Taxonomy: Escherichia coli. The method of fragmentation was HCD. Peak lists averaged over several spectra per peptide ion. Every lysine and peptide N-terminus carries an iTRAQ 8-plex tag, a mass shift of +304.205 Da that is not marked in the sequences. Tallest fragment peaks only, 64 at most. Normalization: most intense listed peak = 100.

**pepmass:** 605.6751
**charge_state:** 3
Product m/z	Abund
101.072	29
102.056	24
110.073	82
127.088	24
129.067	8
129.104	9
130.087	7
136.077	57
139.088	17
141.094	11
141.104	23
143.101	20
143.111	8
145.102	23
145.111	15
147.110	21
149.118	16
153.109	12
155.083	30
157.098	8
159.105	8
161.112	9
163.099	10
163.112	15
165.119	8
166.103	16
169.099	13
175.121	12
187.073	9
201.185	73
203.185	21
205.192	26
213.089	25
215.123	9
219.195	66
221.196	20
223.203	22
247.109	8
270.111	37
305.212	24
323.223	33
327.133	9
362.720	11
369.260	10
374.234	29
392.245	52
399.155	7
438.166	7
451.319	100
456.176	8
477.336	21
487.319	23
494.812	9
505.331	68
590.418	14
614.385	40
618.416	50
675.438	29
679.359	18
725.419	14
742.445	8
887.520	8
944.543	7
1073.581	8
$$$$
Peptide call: SLIGPDGEQYK [99%]
Formula: C67[13C]14H131N19[15N]2O25
Calculated mass: 1814.0035 Da
Residues the ladder does not order: P5-D6
Identified fragments:
immonium Q	101.07
immonium E	102.06
immonium Y	136.08
int. GPD	270.11
intact tag	305.21
int. GPDG	327.13
b1	392.25
int. PDGE	399.16
y1	451.32
a2	477.34
b2-H2O	487.32
b2	505.33
a3	590.42
y2	614.39
b3	618.42
b4	675.44
y3-NH3	725.42
y3	742.45
b6	887.52
b7	944.54
b8	1073.58